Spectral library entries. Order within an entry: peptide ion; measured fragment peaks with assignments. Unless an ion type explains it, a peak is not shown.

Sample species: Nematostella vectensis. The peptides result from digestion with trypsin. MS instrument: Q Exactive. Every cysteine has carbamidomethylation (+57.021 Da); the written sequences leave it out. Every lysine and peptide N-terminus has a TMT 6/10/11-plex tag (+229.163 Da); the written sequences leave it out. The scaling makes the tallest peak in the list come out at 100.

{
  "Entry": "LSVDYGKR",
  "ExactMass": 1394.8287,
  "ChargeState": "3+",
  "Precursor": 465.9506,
  "ions": [[112.087, 4, "imm R-NH3"], [136.075, 20, "imm Y"], [158.091, 2, "y1-NH3"], [175.118, 14, "y1"], [230.169, 21, "cleaved tag"], [315.258, 4, "a1"], [343.253, 8, "b1"], [412.274, 1, "b2-H2O"], [415.285, 2, "int GK"], [430.285, 10, "b2"], [501.358, 2, "a3"], [515.349, 2, "y2-NH3"], [529.355, 6, "b3"], [572.364, 6, "y3-NH3"], [578.348, 2, "int YGK"], [589.395, 2, "y3"], [644.379, 39, "b4"], [735.432, 9, "y4-NH3"], [752.459, 100, "y4"], [807.446, 1, "b5"], [850.457, 2, "y5-NH3"], [867.484, 2, "y5"], [1053.585, 6, "y7"]]
}
Conf.: 0.99

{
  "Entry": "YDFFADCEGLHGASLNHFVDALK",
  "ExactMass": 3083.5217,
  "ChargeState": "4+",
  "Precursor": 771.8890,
  "ions": [[102.055, 2, "imm E"], [110.071, 100, "imm H"], [120.080, 25, "imm F"], [133.042, 4, "imm C(cam)"], [187.071, 1, "int AD"], [195.087, 2, "int HG"], [224.113, 2, "int NH-CO"], [230.169, 11, "cleaved tag"], [252.108, 1, "int NH"], [257.138, 2, "int HF-CO"], [266.123, 1, "int HGA"], [285.133, 2, "int HF"], [347.100, 2, "int ADC"], [376.274, 16, "y1"], [393.232, 2, "b1"], [489.358, 9, "y2"], [560.394, 18, "y3"], [655.326, 6, "b3"], [675.420, 20, "y4"], [774.488, 17, "y5"], [802.393, 7, "b4"], [873.430, 5, "b5"], [921.556, 6, "y6"], [988.456, 8, "b6"], [1058.615, 2, "y7"], [1148.489, 1, "b7"], [1277.529, 2, "b8"], [1334.550, 5, "b9"], [1419.639, 1, "a10"], [1447.634, 4, "b10"], [1500.829, 2, "y12"], [1556.695, 2, "a11"], [1584.691, 5, "b11"], [1637.889, 2, "y13"], [1641.713, 4, "b12"], [1712.749, 5, "b13"], [1781.769, 4, "b14-H2O"], [1799.781, 4, "b14"], [1894.855, 3, "b15-H2O"], [1912.866, 2, "b15"], [1998.915, 2, "a16"], [2008.898, 2, "b16-H2O"], [2026.909, 16, "b16"], [2135.970, 2, "a17"], [2146.941, 2, "b17-NH3"], [2163.965, 3, "b17"]]
}
Conf.: 0.99